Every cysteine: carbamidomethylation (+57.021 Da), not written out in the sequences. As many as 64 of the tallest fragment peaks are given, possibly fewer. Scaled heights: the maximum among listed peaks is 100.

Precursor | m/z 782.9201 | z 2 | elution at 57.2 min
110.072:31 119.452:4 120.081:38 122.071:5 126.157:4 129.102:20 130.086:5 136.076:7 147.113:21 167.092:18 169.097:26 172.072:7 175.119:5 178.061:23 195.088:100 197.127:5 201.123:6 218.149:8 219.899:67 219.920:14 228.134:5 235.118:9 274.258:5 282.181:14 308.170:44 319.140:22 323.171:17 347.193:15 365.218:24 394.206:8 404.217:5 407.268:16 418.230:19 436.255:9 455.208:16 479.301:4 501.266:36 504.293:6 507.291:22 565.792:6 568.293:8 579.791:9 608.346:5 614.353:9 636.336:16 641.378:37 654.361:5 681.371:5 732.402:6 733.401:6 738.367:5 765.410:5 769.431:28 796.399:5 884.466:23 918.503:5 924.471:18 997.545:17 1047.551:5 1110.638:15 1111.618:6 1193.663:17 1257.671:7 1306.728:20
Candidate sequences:
1. GHLM(+15.99)LLDGAPHFLK [99%]
Modifications: oxidation on M4
Chemical formula: C72H113N19O18S
Precursor mass error: +1.6 ppm
Bonds covered: 9 of 13
Neutral mass: 1563.826 Da
Peak annotations: H immonium = 110.072 | F immonium = 120.081 | y1-H2O = 129.102 | y1-NH3 = 130.086 | y1 = 147.113 | a2 = 167.092 | AP internal = 169.097 | b2 = 195.088 | PH internal = 235.118 | b3 = 308.170 | y3 = 407.268 | b4 = 455.208 | b5-CH4SO = 504.293 | b5 = 568.293 | b11²⁺ = 579.791 | y5 = 641.378 | b6 = 681.371 | b7-CH4SO = 732.402 | y7 = 769.431 | b7 = 796.399 | y8 = 884.466 | b9 = 924.471 | y9 = 997.545 | y10 = 1110.638 | y11-CH4SO = 1193.663 | y11 = 1257.671

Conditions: This sample is of Drosophila melanogaster origin. Experimental condition: material: flight muscle. Proteins were cut into peptides with trypsin. Spectra from Q Exactive HF, fragmentation method HCD.